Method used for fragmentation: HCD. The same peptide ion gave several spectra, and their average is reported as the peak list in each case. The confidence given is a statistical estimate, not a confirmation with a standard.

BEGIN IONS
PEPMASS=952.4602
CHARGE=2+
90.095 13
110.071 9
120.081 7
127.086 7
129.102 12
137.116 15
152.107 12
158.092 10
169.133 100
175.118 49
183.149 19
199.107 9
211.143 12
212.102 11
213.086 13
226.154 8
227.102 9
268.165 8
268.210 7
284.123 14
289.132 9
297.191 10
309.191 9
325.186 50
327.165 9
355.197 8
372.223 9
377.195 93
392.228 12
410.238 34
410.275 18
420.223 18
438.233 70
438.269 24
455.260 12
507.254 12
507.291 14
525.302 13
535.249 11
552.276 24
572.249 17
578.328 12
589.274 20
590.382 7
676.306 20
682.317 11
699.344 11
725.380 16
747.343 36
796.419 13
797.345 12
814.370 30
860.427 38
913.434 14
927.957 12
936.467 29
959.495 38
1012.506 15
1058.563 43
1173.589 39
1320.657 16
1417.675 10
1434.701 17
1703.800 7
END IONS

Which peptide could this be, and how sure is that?
K[Label:13C(6)15N(2)]GEM[Oxidation]NFDVVIASPDAMR (almost certain)

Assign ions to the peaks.
mz,ion
120.081,Imm-F
158.092,y1-NH3
175.118,y1
284.123,int(PDA)
289.132,y2-NH3
377.195,y3
572.249,y5-NH3
589.274,y5
676.306,y6
747.343,y7
860.427,y8
959.495,y9
1058.563,y10
1173.589,y11
1320.657,y12
1417.675,y13-NH3
1434.701,y13
1703.800,y16-CH4SO

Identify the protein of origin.
Large ribosomal subunit protein uL1 (rplA, P0A7L0), residues 106 to 122.

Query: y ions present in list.
y1, y3, y5, y6, y7, y8, y9, y10, y11, y12 and y13.

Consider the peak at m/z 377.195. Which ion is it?
What appears at m/z 377.195 is y3, namely the last 3 residues (AMR), charge 1+.